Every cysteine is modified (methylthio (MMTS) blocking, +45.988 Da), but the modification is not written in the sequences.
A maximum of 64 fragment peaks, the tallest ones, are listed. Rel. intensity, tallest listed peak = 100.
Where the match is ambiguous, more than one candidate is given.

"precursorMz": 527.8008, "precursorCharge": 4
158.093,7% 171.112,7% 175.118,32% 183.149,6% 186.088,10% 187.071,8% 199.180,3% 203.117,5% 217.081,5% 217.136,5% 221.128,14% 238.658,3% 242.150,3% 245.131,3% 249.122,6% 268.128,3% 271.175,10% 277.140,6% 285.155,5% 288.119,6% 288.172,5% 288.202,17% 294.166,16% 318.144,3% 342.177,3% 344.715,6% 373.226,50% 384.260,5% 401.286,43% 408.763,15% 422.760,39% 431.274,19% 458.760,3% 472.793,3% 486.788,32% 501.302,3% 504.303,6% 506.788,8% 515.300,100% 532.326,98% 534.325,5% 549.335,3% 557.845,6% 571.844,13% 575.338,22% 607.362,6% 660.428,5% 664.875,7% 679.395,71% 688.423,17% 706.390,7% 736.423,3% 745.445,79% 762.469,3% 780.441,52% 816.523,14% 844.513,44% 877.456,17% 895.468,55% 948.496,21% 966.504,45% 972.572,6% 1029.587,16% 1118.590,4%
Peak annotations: 175.118 -> y(1) | 288.202 -> y(2) | 401.286 -> y(3) | 532.326 -> y(4) | 679.395 -> y(5) | 780.441 -> y(6) | 895.468 -> y(7) | 966.504 -> y(8) | 294.166 -> b(2) | 504.303 -> b(4) | 575.338 -> b(5) | 288.172 -> b(5)++ | 688.423 -> b(6) | 344.715 -> b(6)++ | 745.445 -> b(7) | 373.226 -> b(7)++ | 844.513 -> b(8) | 422.760 -> b(8)++ | 972.572 -> b(9) | 486.788 -> b(9)++ | 1029.587 -> b(10) | 515.300 -> b(10)++ | 571.844 -> b(11)++ | 607.362 -> b(12)++ | 664.875 -> b(13)++ | 158.093 -> y(1)-NH3 | 271.175 -> y(2)-NH3 | 384.260 -> y(3)-NH3 | 877.456 -> y(7)-H2O | 948.496 -> y(8)-H2O | 1118.590 -> y(10)-H2O | 277.140 -> b(2)-NH3 | 506.788 -> b(10)-NH3++ | 706.390 -> b(14)-H2O++ | 660.428 -> a(6) | 816.523 -> a(8) | 171.112 -> LG internal | 186.088 -> QG internal | 187.071 -> AD internal | 217.081 -> DT internal | 217.136 -> ML-CO internal | 221.128 -> TF-CO internal | 242.150 -> ALG internal | 245.131 -> ML internal | 249.122 -> TF internal | 285.155 -> GVQ internal | 288.119 -> ADT internal | 342.177 -> GVQG internal
Top hit: HRPIALGVQGLADTFMLLR
Match confidence: 99%
Close rivals: nothing close
Elemental formula: C95H158N28O24S
Calculated monoisotopic mass: 2107.1724 Da
Bond coverage: 16 of 18
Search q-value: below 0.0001
Protein's organism: Saccharomyces cerevisiae

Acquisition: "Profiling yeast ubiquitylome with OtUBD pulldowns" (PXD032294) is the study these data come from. Sample source (organism): Saccharomyces cerevisiae. The sample: material: whole cell lysate, affinity pulldown eluate; medium: YPD; time: mid-exponential phase. enzyme=trypsin. Source instrument: Q Exactive.